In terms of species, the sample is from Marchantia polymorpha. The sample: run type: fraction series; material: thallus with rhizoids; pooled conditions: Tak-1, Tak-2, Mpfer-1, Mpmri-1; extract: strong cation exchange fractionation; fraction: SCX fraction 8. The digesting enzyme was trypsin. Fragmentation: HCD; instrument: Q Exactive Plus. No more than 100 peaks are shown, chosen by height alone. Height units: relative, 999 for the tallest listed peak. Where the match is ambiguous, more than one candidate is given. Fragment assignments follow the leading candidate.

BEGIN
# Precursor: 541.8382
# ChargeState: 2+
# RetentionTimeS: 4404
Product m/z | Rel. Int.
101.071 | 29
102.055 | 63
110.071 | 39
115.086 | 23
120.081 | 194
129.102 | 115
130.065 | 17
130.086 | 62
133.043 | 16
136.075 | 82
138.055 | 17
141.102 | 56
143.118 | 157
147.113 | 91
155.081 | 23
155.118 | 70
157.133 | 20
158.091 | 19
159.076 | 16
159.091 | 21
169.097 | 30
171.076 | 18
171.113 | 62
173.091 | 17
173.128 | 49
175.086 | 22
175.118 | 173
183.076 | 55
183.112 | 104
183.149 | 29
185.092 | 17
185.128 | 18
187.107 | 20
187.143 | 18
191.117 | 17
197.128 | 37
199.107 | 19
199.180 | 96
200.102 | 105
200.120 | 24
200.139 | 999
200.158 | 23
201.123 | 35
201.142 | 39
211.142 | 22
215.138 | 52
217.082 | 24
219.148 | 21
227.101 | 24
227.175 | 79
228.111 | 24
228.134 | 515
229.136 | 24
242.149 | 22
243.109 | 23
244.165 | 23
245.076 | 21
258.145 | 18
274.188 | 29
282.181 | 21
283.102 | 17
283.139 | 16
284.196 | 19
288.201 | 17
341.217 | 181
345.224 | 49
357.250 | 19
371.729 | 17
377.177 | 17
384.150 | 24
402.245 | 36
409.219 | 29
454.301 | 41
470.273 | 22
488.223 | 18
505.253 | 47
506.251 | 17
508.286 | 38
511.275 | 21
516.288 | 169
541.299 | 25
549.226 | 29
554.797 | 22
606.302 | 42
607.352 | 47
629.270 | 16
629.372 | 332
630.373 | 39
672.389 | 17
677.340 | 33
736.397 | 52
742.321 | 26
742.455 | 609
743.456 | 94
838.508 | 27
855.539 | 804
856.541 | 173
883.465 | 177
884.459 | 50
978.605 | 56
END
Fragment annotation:
ion	m/z
y1+	175.118
y2+	274.188
y3+	402.245
y4+	516.288
y5+	629.372
y6+	742.455
y6++	371.729
y7+	855.539
b2+	228.134
b3+	341.217
b4+	454.301
y1-NH3+	158.091
y7-NH3+	838.508
a2+	200.139
II-CO internal	199.180
II internal	227.175
NQ internal	243.109
immonium Q	101.071
a2+ isotope	201.142
b2+ isotope	229.136
y5+ isotope	630.373
y6+ isotope	743.456
y7+ isotope	856.541
Interpretation: NIILLNQVR, probability 90%
Modified residues: none; Error: +1.0 ppm; Bonds covered: 7 of 8; Order taken from the database: N1-I2